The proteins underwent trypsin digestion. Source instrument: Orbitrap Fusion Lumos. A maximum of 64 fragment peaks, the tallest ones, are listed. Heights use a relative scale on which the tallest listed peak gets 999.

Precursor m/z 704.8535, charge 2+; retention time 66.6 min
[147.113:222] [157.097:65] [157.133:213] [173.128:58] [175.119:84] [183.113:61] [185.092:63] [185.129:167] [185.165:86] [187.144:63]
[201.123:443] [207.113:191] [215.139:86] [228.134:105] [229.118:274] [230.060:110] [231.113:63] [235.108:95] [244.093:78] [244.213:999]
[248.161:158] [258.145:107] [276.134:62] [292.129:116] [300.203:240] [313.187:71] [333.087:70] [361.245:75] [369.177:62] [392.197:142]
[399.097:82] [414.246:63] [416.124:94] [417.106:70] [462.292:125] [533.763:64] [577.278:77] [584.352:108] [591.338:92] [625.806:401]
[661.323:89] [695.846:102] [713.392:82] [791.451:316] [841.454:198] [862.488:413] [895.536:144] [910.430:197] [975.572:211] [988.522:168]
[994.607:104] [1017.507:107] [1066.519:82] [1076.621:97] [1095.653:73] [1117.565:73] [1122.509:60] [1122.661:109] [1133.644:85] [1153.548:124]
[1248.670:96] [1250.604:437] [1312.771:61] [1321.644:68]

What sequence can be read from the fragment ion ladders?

With m/z 704.8535 and charge 2+, the precursor has a neutral mass of 1407.692 Da.

y ladder as read from the C-terminus, with water plus a proton (19.018) as the base:
y1 147.113: +128.095 = K
y2 248.161: +101.048 = T
y3 361.245: +113.084 = L/I
y4 462.292: +101.047 = T
y5 591.338: +129.046 = E
y7 791.451: +200.113 = possibly L/I + S, or T + V (order not shown)
y8 862.488: +71.037 = A
y9 975.572: +113.084 = L/I
y10 1076.621: +101.049 = T
y11 1133.644: +57.023 = G
y12 1248.670: +115.026 = a mass that would fit D
Beyond the last y ion, up to the whole peptide (MH+): 160.03 = C(+57.02)

These singly charged ions give only part of the sequence: C(+57.02)[115.026]GTLA[200.113]ETLTK. I and L are not distinguished.

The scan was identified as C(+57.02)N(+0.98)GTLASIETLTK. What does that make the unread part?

115.026 = N(+0.98) (calculated 115.027)
200.113 = SI (calculated 200.116)
Peptide mass: 1407.692 Da (calculated).

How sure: 99%
Peak identities: 862.488 [y8], 791.451 [y7], 147.113 [y1], 975.572 [y9], 248.161 [y2], 462.292 [y4], 695.846 [parent-H2O++], 1076.621 [y10], 1248.670 [y12], 416.124 [b4-H2O], 591.338 [y5], 1133.644 [y11], 361.245 [y3], 417.106 [b4-NH3], 333.087 [b3]